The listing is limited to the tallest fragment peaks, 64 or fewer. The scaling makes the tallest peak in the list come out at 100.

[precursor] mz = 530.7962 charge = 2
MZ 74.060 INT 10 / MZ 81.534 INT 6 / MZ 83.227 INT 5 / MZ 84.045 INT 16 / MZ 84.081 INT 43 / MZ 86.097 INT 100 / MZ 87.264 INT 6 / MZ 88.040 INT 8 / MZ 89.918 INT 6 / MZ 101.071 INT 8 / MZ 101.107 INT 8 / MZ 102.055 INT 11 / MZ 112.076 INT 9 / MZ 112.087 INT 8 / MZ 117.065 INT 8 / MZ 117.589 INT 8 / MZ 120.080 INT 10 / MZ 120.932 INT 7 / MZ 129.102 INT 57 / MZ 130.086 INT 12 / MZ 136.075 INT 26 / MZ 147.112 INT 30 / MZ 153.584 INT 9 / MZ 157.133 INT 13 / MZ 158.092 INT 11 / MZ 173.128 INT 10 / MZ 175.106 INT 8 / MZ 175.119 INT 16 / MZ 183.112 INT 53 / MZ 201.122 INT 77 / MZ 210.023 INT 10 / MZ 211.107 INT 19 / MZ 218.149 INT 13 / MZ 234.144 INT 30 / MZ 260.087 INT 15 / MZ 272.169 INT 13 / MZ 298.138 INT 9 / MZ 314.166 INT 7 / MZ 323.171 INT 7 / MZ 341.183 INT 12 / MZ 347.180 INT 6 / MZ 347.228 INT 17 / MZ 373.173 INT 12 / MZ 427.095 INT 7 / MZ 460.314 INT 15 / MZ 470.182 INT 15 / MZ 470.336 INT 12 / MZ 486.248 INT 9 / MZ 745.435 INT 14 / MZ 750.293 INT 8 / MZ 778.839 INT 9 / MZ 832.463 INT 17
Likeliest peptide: EVSGDILLSK (prob. 99%)
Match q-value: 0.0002; Observed mass: 1059.578 Da; Stretches of unproven order: E1-V2, D5-I6
Assignments:
immonium E-H2O: 84.05
immonium K-NH3: 84.08
immonium L/I: 86.10
immonium D: 88.04
immonium K: 101.11
a1: 102.06
y1-H2O: 129.10
y1-NH3: 130.09
y1: 147.11
a2: 201.12
b2-H2O: 211.11
y2: 234.14
int(SGD): 260.09
b3-H2O: 298.14
y3: 347.23
b4: 373.17
y4: 460.31
b5-H2O: 470.18
y7: 745.44
y8: 832.46

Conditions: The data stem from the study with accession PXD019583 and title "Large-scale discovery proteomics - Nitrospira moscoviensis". The specimen is from Nitrospira moscoviensis. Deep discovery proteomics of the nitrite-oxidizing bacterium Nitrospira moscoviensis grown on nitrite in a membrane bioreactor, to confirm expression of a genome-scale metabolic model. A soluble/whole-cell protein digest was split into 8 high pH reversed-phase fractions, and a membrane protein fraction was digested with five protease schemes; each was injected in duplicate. Experimental condition: run type: fraction series; strain: M-1; genome: NZ_CP011801.1; material: cells; medium: NOB mineral salts medium with nitrite; setting: membrane bioreactor, steady state; extract: soluble protein fraction, high pH reversed-phase fractionated; fraction: high pH fraction 2. Peptides were generated by digestion with trypsin. The peptides were measured on Q Exactive.